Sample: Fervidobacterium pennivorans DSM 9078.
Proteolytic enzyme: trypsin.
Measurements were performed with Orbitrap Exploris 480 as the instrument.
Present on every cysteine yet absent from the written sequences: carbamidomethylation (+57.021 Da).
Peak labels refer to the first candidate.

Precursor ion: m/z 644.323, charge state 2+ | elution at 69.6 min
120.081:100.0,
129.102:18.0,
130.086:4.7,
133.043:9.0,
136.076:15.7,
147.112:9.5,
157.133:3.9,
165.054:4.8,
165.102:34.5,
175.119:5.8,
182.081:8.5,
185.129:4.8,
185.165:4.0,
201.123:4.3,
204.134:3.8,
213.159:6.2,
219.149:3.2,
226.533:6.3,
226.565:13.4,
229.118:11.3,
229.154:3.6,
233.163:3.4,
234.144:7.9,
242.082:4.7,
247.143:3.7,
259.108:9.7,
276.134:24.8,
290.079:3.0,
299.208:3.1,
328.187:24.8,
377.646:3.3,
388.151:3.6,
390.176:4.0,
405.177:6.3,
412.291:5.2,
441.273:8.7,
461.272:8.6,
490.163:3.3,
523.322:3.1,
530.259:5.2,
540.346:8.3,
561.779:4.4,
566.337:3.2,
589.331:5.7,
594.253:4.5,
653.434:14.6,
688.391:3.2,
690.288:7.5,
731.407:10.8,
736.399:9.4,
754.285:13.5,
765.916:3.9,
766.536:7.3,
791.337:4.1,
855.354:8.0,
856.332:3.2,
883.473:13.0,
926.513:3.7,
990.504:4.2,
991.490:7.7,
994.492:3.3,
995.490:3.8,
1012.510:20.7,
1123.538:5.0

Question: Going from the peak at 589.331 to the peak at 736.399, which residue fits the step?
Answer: A gap of 147.068 fits phenylalanine (F), residue mass 147.068.

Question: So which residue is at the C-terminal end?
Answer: Lysine, symbol K.

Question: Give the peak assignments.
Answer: 120.08: Imm-F, 129.10: y1-H2O, 130.09: y1-NH3, 147.11: y1, 201.12: internal-LS, 234.14: y2, 259.11: b2-NH3, 276.13: b2, 388.15: b3-NH3, 390.18: internal-FQN, 405.18: b3, 461.27: y4, 561.78: y9-H2O++, 589.33: y5, 736.40: y6, 883.47: y7, 994.49: y8-H2O, 995.49: y8-NH3, 1012.51: y8

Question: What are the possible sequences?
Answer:
- FQEFFQNLSK, probability 99%

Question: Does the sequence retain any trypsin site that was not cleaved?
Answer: No.

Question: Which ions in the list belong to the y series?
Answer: y1, y2, y4, y5, y6, y7 and y8.